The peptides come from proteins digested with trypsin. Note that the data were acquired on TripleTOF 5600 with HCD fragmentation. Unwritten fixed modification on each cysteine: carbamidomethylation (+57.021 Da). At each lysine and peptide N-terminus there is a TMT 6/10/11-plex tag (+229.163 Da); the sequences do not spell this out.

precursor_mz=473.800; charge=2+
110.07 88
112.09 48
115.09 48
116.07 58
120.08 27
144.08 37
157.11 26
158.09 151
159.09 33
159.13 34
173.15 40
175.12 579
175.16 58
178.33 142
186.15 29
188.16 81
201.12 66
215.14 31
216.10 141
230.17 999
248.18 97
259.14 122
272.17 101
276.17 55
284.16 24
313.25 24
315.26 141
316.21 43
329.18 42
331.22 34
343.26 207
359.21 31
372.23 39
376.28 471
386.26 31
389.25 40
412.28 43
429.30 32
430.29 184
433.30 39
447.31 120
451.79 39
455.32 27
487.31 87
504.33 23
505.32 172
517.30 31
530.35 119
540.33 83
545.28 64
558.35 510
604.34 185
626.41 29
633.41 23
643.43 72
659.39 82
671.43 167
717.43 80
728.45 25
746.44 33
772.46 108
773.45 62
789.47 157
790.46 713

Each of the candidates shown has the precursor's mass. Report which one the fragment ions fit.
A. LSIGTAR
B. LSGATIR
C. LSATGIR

Chosen: B (LSGATIR). Matched b and y fragment ions: 5 for A, 9 for B and 6 for C.

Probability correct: 98%
Fragment ions:
- 112.09: Imm-R-17
- 157.11: y1-18
- 158.09: y1-17
- 175.12: y1
- 216.10: internal-SGA
- 230.17: cleaved tag
- 315.26: a1
- 343.26: b1
- 372.23: y3-17
- 389.25: y3
- 412.28: b2-18
- 430.29: b2
- 487.31: b3
- 517.30: y5
- 530.35: a4
- 540.33: b4-18
- 558.35: b4
- 604.34: y6
- 659.39: b5